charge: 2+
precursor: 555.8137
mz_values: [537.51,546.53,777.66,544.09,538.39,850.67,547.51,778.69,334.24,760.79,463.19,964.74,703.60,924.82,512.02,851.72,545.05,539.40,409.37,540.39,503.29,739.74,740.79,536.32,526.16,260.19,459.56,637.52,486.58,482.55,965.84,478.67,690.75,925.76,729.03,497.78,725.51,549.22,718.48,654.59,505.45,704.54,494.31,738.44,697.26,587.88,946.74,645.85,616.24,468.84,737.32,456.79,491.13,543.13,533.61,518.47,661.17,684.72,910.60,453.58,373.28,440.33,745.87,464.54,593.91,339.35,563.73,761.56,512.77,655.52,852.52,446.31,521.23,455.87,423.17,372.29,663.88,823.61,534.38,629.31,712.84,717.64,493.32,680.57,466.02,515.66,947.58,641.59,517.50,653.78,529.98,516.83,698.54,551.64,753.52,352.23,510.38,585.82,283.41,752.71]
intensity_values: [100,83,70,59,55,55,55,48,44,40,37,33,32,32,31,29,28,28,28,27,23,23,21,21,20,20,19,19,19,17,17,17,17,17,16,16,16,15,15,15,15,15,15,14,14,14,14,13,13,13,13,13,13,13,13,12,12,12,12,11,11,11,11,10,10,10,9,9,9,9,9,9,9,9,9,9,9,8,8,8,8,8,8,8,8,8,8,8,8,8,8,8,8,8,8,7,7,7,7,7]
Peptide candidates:
1. DAFYQILLK (0.90)
Chemical formula: C54H83N11O14; Precursor error: +0.7 ppm; Explained intensity: 18%; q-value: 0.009; Precursor neutral mass: 1109.613 Da; Residues whose order the peaks leave open: D1-A2, Y4-Q5
Assigned peaks: 260.19 is y(2) | 334.24 is b(3) | 373.28 is y(3) | 463.19 is y(7)(2+) | 486.58 is y(4) | 738.44 is b(6) | 777.66 is y(6) | 924.82 is y(7) | 925.76 is y(7)+i | 946.74 is b(8)-H2O | 947.58 is b(8)-H2O+i | 964.74 is b(8) | 965.84 is b(8)+i

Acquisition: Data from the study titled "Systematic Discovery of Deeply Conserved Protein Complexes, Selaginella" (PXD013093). Taxonomy: Selaginella moellendorffii. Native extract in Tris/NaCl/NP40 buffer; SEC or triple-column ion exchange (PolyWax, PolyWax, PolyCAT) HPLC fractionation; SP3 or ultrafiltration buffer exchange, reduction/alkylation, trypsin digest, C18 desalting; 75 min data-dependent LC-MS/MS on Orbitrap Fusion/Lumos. Sample details: run type: fraction series; material: green tissue; extract: native protein extract, size exclusion chromatography; fraction: SEC fraction 03. Proteolysis: trypsin. Note that the instrument was Orbitrap Fusion Lumos. Expect fragment mass errors of up to 0.5 m/z.